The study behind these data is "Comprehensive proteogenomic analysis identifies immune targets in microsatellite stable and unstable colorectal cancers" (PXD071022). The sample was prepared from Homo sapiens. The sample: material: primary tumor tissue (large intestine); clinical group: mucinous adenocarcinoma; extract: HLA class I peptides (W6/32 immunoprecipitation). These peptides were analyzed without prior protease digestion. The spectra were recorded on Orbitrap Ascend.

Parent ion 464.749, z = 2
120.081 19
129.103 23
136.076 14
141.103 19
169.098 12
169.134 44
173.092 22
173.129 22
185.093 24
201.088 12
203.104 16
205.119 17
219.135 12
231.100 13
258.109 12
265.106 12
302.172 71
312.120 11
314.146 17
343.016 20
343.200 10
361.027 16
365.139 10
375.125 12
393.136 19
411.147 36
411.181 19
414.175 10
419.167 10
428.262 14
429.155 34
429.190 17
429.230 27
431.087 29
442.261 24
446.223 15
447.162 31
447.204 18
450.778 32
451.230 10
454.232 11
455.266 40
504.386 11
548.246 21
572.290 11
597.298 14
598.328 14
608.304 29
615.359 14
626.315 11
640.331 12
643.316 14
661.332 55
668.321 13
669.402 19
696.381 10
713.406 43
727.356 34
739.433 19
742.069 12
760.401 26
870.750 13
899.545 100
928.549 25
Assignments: 661.332: y6, 429.230: y8^2, 760.401: y7, 548.246: y5, 141.103: a2, 120.081: F immonium, 314.146: y3, 643.316: y6-18, 169.098: b2
Rank 1: APVIFSHSA
Posterior probability: 99%
Also possible: none
Formula: C43H65N11O12; Intensity explained: 15%; Cleavages seen: 5 of 8; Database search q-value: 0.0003; Observed mass: 927.483 Da; Stretches of unproven order: F5-S6, H7-A9